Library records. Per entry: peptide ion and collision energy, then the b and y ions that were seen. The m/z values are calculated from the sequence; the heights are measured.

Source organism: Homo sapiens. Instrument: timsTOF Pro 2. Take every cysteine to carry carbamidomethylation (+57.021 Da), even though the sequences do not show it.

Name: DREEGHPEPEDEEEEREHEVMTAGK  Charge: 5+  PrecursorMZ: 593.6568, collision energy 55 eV
275.171 569 y3
507.260 569 y5
530.221 236 b4
587.242 537 b5
606.328 999 y6
646.263 859 b11 2+
710.784 859 b12 2+
724.301 795 b6
775.305 516 b13 2+
950.396 376 b8
1007.937 859 y17 2+
1409.578 365 b24 2+

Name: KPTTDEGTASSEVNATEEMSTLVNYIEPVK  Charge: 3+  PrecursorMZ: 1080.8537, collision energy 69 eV
226.155 639 b2
246.181 700 y2
327.203 793 b3
343.234 917 y3
472.277 803 y4
543.277 793 b5
585.361 721 y5
588.337 731 y10 2+
602.770 196 b12 2+
652.304 999 b13 2+
672.320 669 b6
709.326 896 b14 2+
729.341 639 b7
744.844 927 b15 2+
748.424 679 y6
795.368 711 b16 2+
830.389 515 b8
859.889 309 b17 2+
862.467 649 y7
901.426 247 b9
924.411 577 b18 2+
961.535 494 y8
988.458 350 b10
989.931 711 b19 2+
1074.619 834 y9
1075.490 93 b11
1083.535 711 y19 2+
1140.513 618 b22 2+
1175.667 649 y10
1204.533 381 b12
1247.068 649 b24 2+
1262.699 505 y11
1285.120 350 y24 2+
1303.601 463 b13
1328.600 402 b25 2+
1393.740 494 y12
1417.644 381 b14
1449.663 598 b27 2+
1488.681 433 b15
1522.782 103 y13
1651.825 93 y14
1718.771 422 b17
1752.872 412 y15

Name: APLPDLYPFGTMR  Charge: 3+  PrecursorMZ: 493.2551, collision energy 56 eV
175.119 999 y1
306.159 557 y2
464.229 500 y4
494.261 442 b5
607.345 528 b6
611.297 519 y5
708.350 577 y6
871.413 596 y7

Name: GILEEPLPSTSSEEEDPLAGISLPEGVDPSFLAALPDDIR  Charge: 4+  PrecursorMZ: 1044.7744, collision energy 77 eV
171.113 209 b2
284.197 206 b3
288.203 417 y2
308.158 303 y5 2+
403.230 444 y3
413.239 159 b4
492.280 191 y9 2+
518.257 162 y4
542.282 167 b5
609.330 65 y11 2+
615.310 999 y5
639.335 332 b6
657.856 170 y12 2+
715.370 159 y13 2+
728.394 317 y6
752.419 485 b7
793.415 88 y15 2+
799.431 549 y7
849.472 232 b8
857.936 270 y16 2+
870.468 432 y8
906.462 264 y17 2+
936.504 79 b9
983.552 129 y9
1037.551 126 b10
1091.573 179 y21 2+
1124.583 59 b11
1130.620 68 y10
1217.652 68 y11
1314.705 391 y12
1340.658 71 b13
1429.732 109 y13
1469.701 112 b14
1585.822 26 y15
1598.743 79 b15
1713.770 165 b16
1714.865 53 y16
1811.917 26 y17
1923.907 82 b18
1994.944 29 b19

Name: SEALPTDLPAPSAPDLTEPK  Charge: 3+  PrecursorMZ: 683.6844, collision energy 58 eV
217.082 897 b2
288.119 999 b3
373.208 954 y3
435.732 795 y8 2+
714.330 511 b7
799.420 681 y7
827.415 556 b8
870.457 590 y8
957.489 726 y9
1054.542 477 y10
1222.631 556 y12

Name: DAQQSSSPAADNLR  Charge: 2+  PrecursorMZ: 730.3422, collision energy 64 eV
187.071 270 b2
288.203 270 y2
315.130 226 b3
402.246 406 y3
443.188 226 b4
517.273 216 y4
530.221 208 b5
588.310 481 y5
617.253 169 b6
659.347 313 y6
756.400 999 y7
843.432 331 y8
930.464 464 y9
943.412 187 b10
1017.496 712 y10
1145.555 320 y11
1273.613 216 y12

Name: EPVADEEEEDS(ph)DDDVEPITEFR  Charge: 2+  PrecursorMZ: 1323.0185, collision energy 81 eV
227.103 403 b2
322.187 636 y2
326.171 278 b3
397.208 182 b4
451.230 159 y3
512.235 409 b5
552.278 999 y4
641.278 272 b6
665.362 255 y5
762.414 925 y6
770.320 386 b7
891.457 233 y7
899.363 238 b8
990.525 204 y8
1028.406 255 b9
1105.552 136 y9
1143.432 165 b10
1220.579 131 y10
1502.605 170 y12
1540.485 352 b13
1617.632 57 y13
1746.674 136 y14
1754.580 108 b15
1875.717 233 y15
1883.623 119 b16

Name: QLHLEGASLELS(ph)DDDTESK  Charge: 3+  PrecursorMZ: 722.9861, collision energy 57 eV
234.145 318 y2
363.187 402 y3
379.209 201 b3
418.717 999 b8 2+
464.235 143 y4
475.259 272 b9 2+
492.293 389 b4
545.203 474 y9 2+
579.262 246 y5
621.336 298 b5
678.357 234 b6
694.289 415 y6
749.394 389 b7
809.316 324 y7
836.426 357 b8
949.510 266 b9
976.314 305 y8
1078.553 58 b10
1089.398 117 y9
1191.637 344 b11